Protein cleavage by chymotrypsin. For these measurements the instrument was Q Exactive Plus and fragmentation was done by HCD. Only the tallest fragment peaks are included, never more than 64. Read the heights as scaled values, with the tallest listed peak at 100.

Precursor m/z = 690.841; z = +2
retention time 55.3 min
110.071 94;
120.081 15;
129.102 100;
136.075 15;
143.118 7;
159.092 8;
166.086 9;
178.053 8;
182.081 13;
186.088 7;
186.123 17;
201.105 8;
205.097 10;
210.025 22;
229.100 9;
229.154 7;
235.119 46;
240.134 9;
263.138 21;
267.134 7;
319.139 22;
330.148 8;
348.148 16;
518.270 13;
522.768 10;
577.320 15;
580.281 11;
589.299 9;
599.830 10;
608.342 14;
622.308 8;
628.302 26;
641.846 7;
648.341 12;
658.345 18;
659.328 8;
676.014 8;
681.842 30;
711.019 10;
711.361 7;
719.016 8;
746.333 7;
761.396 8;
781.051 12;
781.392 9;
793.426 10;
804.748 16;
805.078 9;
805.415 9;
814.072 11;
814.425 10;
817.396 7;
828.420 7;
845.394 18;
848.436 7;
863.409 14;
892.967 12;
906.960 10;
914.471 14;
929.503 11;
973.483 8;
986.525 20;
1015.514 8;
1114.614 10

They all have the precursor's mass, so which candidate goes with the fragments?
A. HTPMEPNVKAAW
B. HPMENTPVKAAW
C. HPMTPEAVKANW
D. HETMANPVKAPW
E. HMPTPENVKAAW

Option C. Matches (b and y ions) = 3 for A, 4 for B, 8 for C, 2 for D and 4 for E.

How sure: 99%
Assigned peaks:
110.071 → immonium H
235.119 → b2
681.842 → precursor-H2O(2+)
319.139 → y2
845.394 → b8-H2O
348.148 → b3-H2O
914.471 → y8
863.409 → b8
518.270 → y4
580.281 → b11-NH3(2+)
522.768 → b10-H2O(2+)
205.097 → y1
622.308 → y11(2+)
1015.514 → y9
330.148 → PMT internal
159.092 → immonium W
973.483 → b9-H2O
746.333 → b7-H2O